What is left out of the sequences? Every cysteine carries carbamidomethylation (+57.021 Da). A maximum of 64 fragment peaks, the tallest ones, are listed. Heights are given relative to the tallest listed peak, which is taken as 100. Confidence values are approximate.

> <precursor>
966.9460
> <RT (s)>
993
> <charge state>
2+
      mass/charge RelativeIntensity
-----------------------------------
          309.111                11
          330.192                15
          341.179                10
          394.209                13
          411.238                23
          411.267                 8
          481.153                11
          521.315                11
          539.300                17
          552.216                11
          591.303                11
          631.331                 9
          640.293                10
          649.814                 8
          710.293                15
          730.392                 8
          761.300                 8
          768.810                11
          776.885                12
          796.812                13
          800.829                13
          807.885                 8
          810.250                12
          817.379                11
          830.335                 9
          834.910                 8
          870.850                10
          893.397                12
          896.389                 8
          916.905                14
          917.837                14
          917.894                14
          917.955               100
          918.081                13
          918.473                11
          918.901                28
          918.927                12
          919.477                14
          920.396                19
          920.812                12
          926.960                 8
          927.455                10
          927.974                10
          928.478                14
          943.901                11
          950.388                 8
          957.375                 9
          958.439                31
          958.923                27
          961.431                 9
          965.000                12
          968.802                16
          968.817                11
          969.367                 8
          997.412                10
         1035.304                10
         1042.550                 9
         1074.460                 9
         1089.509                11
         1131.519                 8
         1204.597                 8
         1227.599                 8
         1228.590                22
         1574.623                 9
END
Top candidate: PANKQS[Phospho]PSPSEVSQSPGR (85%)
PTMs: phosphorylation on S6
Molecular formula: C76H126N25O32P
Calculated mass: 1931.8738 Da
Explained intensity: 29%
Bonds covered: 6 of 17
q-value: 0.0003
Protein: Peregrin (BRPF1, P55201)
Location: 70-87
Organism: Homo sapiens
Explained peaks: 917.955 precursor-H3PO4²⁺, 958.439 precursor-NH3²⁺, 411.238 b4, 539.300 b5, 394.209 b4-NH3, 776.885 y15-H3PO4²⁺, 817.379 y15-NH3²⁺, 631.331 y6, 1074.460 b10, 730.392 y7, 1227.599 y12, 1204.597 b12-H3PO4

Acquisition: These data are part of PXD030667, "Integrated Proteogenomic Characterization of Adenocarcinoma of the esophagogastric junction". Biological source: Homo sapiens. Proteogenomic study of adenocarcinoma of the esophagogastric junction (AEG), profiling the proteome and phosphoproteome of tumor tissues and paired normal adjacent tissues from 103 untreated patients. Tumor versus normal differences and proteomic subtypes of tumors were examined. Proteolysis was carried out with trypsin. The spectra were recorded on autoflex.